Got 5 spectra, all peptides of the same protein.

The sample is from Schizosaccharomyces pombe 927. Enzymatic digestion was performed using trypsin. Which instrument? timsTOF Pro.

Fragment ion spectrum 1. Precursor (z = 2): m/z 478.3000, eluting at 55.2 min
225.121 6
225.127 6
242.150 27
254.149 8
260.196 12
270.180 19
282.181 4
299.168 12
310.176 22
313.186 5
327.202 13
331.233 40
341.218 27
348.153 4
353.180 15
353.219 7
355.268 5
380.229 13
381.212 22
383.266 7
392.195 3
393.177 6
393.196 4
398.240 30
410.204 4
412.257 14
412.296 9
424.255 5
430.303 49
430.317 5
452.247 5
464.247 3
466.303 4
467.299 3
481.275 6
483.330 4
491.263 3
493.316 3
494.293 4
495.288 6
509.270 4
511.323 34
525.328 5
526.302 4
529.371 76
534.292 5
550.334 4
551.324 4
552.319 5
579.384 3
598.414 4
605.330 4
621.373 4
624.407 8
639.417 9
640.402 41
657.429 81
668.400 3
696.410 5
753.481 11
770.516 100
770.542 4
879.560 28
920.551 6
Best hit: GQLQVVAIK (0.99)
Fragment assignments:
int QL: 242.15
y2: 260.20
int VVA: 270.18
b3: 299.17
int QVV: 327.20
y3: 331.23
int LQV: 341.22
int VVAI: 383.27
int QVVA: 398.24
b4-17: 410.20
y4: 430.30
b5-17: 509.27
b5: 526.30
y5: 529.37
y6-17: 640.40
y6: 657.43
b7: 696.41
y7-17: 753.48
y7: 770.52

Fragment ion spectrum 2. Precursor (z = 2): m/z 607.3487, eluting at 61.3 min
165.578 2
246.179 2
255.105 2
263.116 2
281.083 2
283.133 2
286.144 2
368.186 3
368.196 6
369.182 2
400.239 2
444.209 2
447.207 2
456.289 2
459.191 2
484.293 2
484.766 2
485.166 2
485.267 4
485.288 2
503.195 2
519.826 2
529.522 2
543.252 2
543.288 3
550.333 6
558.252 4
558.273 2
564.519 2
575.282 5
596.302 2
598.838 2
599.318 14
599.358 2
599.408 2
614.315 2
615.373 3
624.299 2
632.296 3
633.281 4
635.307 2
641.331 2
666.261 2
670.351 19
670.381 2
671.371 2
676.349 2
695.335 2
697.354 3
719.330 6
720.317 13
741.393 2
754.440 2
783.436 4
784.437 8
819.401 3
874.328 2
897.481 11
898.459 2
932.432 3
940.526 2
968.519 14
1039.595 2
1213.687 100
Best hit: DRIVDALNAVK (0.99)
Fragment assignments:
y2: 246.18
b2-17: 255.11
b3-17: 368.20
b4: 484.29
b9^2: 484.77
precursor-17^2: 598.84
b5: 599.32
y6: 615.37
b6: 670.35
b7: 783.44
b8: 897.48
a9: 940.53
b9: 968.52
precursor: 1213.69

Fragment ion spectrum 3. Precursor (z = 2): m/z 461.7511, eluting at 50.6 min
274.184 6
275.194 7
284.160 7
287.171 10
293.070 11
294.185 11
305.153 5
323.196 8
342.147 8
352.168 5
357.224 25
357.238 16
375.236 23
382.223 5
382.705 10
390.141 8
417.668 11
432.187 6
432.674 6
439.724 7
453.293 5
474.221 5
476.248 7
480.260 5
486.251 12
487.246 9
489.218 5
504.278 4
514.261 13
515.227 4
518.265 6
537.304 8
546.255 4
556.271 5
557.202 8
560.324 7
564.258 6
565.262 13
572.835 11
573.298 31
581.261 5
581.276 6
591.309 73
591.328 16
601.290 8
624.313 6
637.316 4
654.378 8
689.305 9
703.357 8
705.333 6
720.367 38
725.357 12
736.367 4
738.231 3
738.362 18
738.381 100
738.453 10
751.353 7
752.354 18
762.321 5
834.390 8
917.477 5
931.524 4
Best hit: AIFSETVR (0.99)
Fragment assignments:
y2: 274.18
y3-18: 357.22
y3: 375.24
y4-17: 487.25
y4: 504.28
y5-18: 573.30
y5: 591.31
y6-18: 720.37
y6: 738.38

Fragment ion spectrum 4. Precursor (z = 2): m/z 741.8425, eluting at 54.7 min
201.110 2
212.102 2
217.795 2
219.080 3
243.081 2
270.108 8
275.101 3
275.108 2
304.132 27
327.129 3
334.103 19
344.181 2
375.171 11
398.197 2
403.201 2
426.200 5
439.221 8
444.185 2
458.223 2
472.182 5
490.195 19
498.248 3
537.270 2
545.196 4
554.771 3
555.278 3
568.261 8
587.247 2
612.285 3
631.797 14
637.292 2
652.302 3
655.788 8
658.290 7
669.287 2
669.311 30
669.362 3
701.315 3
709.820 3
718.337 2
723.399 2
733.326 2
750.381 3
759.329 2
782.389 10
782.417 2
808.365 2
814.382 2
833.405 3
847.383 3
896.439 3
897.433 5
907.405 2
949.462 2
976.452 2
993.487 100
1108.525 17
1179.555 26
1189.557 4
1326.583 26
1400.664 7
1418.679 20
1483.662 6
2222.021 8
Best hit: GVM[+15.9949]ADPNLTEYEK (0.99)
Fragment assignments:
int PN: 212.10
int M[+15.9949]A: 219.08
b3: 304.13
int DPN: 327.13
int LTE: 344.18
b4: 375.17
b5-64: 426.20
y3: 439.22
int NLTE: 458.22
b5-18: 472.18
b5: 490.20
y9^2: 554.77
int PNLTE: 555.28
y4: 568.26
b6: 587.25
b7-64: 637.29
y5: 669.31
int PNLTEY: 718.34
precursor-17^2: 733.33
b8-64: 750.38
y6: 782.39
b8: 814.38
y7: 896.44
y8-17: 976.45
y8: 993.49
y9: 1108.53
y10: 1179.56
y11: 1326.58

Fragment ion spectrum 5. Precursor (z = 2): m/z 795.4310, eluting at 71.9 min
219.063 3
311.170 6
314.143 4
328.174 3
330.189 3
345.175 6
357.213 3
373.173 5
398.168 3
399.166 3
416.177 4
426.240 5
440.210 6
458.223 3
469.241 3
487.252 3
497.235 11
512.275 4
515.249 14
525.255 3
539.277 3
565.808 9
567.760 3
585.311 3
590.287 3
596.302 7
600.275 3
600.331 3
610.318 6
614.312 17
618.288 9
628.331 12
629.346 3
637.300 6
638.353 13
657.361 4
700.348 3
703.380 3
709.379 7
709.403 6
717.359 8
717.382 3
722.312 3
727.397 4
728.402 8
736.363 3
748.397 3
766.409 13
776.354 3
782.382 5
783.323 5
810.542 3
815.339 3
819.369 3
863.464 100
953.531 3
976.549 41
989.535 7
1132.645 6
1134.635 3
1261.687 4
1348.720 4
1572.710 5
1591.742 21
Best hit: AAVSEGVLPGAGTSFVK (0.99)
Fragment assignments:
b4-18: 311.17
int VSEG: 373.17
b5-18: 440.21
b5: 458.22
a6: 487.25
b6-18: 497.24
b6: 515.25
b7-18: 596.30
b7: 614.31
y6: 638.35
y7: 709.38
b8: 727.40
y8-18: 748.40
y8: 766.41
y9: 863.46
y10: 976.55
y12: 1132.65
y13: 1261.69
y14: 1348.72

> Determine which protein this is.
Heat shock protein 60, mitochondrial (hsp60, Q09864).

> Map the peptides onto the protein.
AIFSETVR (129-136), GQLQVVAIK (300-308), GVMADPNLTEYEK (382-394), DRIVDALNAVK (426-436), AAVSEGVLPGAGTSFVK (437-453).

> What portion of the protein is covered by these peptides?
58 of 582 residues covered (10%).